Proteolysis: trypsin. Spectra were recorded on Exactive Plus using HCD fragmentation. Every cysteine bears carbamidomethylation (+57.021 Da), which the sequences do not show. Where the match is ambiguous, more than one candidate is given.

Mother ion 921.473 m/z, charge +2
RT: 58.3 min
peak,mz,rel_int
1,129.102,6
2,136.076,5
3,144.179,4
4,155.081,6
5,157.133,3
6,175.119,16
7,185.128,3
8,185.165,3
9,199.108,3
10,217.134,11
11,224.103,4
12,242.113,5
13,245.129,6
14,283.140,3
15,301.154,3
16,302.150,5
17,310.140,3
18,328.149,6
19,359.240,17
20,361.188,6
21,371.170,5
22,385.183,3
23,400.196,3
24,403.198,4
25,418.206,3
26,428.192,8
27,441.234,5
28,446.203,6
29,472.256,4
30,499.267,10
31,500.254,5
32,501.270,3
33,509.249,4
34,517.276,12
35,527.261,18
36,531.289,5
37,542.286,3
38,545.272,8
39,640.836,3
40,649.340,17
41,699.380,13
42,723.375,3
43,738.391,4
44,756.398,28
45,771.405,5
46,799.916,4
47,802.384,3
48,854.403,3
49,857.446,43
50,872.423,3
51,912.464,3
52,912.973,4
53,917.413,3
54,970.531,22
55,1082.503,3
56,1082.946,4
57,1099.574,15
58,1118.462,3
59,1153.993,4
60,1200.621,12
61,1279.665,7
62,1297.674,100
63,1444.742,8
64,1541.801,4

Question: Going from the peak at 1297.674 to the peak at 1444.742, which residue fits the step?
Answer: gap=147.068; residue=phenylalanine (F); residue mass=147.068

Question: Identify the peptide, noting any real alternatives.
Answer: VGSGPFPTEITGPAGDALR
Chance of being right: 0.99
Other candidates: none in contention

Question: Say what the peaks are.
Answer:
  1297.674 y13
  857.446 y9
  756.398 y8
  970.531 y10
  527.261 b6-H2O
  359.240 y3
  649.340 y13++
  175.119 y1
  1099.574 y11
  699.380 y7
  1200.621 y12
  517.276 a6
  217.134 internal PF-CO
  1444.742 y14
  545.272 b6
  1279.665 y13-H2O
  245.129 internal PF
  155.081 internal GP
  129.102 a2
  328.149 internal PTE
  302.150 internal GPF
  531.289 y5
  771.405 y15++
  242.113 internal SGP
  441.234 internal PTEI
  1541.801 y15
  912.973 prec-H2O++ iso1
  799.916 y16++
  738.391 y8-H2O
  224.103 internal SGP-H2O
  301.154 b4
  199.108 internal PT
  854.403 b9-H2O
  912.464 prec-H2O++
  283.140 b4-H2O
  185.128 internal AL
  872.423 b9
  310.140 internal PTE-H2O
  542.286 internal PTEIT
  157.133 internal AL-CO

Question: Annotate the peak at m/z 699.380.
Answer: m/z 699.380, ion y7, the last 7 residues (PAGDALR), charge 1+.

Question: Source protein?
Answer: Adenylosuccinate synthetase (purA, Q2RG43), residues 272 to 290 (not unique: other genes encoding it, 1).